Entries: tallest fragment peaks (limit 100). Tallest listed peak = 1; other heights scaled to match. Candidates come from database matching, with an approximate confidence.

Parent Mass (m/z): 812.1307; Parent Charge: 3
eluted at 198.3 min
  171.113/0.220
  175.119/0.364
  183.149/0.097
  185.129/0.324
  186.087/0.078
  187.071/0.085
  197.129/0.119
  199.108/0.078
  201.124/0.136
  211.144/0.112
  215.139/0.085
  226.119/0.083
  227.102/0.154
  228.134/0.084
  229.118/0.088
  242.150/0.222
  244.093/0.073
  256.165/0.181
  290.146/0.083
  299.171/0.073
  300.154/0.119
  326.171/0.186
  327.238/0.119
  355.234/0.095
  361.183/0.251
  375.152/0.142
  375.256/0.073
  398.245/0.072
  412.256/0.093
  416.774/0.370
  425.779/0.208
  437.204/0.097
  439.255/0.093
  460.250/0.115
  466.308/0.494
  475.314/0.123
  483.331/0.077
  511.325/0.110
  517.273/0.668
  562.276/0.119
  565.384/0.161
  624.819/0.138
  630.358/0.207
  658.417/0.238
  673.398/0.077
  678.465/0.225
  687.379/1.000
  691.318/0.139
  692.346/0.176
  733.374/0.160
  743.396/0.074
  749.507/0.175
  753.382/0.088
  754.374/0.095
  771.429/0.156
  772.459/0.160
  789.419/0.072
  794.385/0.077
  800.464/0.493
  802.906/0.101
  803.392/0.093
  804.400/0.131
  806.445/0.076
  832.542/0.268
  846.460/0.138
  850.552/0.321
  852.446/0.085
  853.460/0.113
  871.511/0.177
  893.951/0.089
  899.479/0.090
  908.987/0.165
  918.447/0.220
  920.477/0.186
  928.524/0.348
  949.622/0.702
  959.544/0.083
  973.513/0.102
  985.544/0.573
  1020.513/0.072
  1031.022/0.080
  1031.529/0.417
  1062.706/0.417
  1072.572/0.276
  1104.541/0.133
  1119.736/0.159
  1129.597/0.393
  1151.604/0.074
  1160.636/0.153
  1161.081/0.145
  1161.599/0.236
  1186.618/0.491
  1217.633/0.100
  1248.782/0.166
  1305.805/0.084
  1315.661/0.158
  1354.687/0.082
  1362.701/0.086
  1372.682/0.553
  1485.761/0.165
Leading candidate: LRVPVIATVIGEGGSGGALGIGVADR
Posterior probability: 0.99
Also possible: none close
Elemental formula: C106H184N32O33 | Theoretical neutral mass: 2433.3704 Da | Error: -0.0 ppm | Matched intensity: 61% | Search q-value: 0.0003 | Observed mass: 2433.370 Da
Peak labels:
* 171.113 = internal IG
* 175.119 = y(1)
* 185.129 = internal IA
* 186.087 = internal GGA
* 187.071 = internal GE
* 197.129 = internal VP
* 201.124 = internal TV
* 228.134 = internal GIG
* 242.150 = internal GAL
* 244.093 = internal GEG
* 290.146 = y(2)
* 299.171 = internal GGAL
* 300.154 = internal IGE
* 355.234 = internal ALGI
* 361.183 = y(3)
* 375.256 = b(7)^2+
* 416.774 = b(8)-18^2+
* 425.779 = b(8)^2+
* 460.250 = y(4)
* 466.308 = b(4)
* 475.314 = b(9)^2+
* 517.273 = y(5)
* 565.384 = b(5)
* 630.358 = y(6)
* 673.398 = b(14)-17^2+
* 678.465 = b(6)
* 687.379 = y(7)
* 749.507 = b(7)
* 800.464 = y(8)
* 832.542 = b(8)-18
* 850.552 = b(8)
* 928.524 = y(10)
* 949.622 = b(9)
* 985.544 = y(11)
* 1062.706 = b(10)
* 1072.572 = y(12)
* 1119.736 = b(11)
* 1129.597 = y(13)
* 1186.618 = y(14)
* 1315.661 = y(15)
* 1372.682 = y(16)
* 1485.761 = y(17)

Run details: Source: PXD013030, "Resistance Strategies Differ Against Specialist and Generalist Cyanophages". Recorded for this sample: organism: Synechococcus; treatment: cyanophage infection. The enzyme used for digestion was trypsin. How were the spectra acquired? On Q Exactive, using HCD.